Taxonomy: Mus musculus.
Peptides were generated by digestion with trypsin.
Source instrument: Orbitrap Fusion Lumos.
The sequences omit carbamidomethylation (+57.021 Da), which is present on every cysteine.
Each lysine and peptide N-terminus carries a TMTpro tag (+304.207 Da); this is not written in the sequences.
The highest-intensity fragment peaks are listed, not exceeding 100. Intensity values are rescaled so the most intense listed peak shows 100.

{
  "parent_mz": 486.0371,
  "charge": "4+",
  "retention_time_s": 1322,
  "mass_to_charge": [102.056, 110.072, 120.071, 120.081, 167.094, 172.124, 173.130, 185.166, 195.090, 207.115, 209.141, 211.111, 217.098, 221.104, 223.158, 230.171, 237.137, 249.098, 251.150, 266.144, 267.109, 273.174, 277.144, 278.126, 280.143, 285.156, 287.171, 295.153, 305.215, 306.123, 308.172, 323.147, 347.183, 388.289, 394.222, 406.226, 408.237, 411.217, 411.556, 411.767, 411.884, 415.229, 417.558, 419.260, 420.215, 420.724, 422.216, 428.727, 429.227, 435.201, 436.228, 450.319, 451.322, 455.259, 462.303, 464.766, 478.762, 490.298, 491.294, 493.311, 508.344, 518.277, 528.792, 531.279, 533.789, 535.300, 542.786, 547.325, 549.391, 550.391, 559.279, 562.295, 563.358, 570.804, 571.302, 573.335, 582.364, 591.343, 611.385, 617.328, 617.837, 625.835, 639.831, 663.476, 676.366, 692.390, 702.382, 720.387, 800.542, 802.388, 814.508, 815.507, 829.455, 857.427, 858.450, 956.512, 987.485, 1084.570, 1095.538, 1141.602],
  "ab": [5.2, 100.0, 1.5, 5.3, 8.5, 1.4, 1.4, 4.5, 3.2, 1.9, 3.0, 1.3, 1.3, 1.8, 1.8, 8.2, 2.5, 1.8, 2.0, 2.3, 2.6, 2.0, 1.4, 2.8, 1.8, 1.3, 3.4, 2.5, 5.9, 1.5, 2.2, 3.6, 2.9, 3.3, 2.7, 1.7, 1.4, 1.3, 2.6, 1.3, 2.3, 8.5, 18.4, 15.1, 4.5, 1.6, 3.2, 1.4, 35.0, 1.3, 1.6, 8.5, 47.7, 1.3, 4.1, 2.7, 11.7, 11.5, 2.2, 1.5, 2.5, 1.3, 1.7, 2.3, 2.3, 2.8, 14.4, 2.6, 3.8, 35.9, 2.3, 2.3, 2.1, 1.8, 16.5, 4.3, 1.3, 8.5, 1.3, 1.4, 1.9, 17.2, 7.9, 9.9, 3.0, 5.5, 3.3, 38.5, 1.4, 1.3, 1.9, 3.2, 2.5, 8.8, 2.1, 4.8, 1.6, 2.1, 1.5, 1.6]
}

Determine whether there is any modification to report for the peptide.
Negative.

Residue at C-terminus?
K = lysine.

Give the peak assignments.
| m/z | ion |
|---|---|
| 451.322 | y(1) +K |
| 550.391 | y(2) +V |
| 663.476 | y(3) +L |
| 800.542 | y(4) +H |
| 493.311 | y(6)++ +QG |
| 419.260 | b(1) +N |
| 490.298 | b(2) +A |
| 591.343 | b(3) +T |
| 720.387 | b(4) +E |
| 429.227 | b(5)++ +H |
| 956.512 | b(6) +V |
| 478.762 | b(6)++ |
| 1084.570 | b(7) +Q |
| 542.786 | b(7)++ |
| 1141.602 | b(8) +G |
| 571.302 | b(8)++ |
| 639.831 | b(9)++ +H |
| 573.335 | b(3)-H2O |
| 702.382 | b(4)-H2O |
| 420.215 | b(5)-H2O++ |
| 533.789 | b(7)-H2O++ |
| 562.295 | b(8)-H2O++ |
| 462.303 | a(2) |
| 563.358 | a(3) |
| 692.390 | a(4) |
| 167.094 | internal GH-CO |
| 195.090 | internal GH |
| 209.141 | internal HV-CO |
| 223.158 | internal HL-CO |
| 237.137 | internal HV |
| 249.098 | internal EH-H2O |
| 251.150 | internal HL |
| 267.109 | internal EH |
| 285.156 | internal VQG |
| 308.172 | internal GHL |
| 323.147 | internal QGH |
| 422.216 | internal HVQG |
| 102.056 | immonium E |
| 110.072 | immonium H |
| 305.215 | whole tag |

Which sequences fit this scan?
1. NATEHVQGHLVK (near certain, 99%)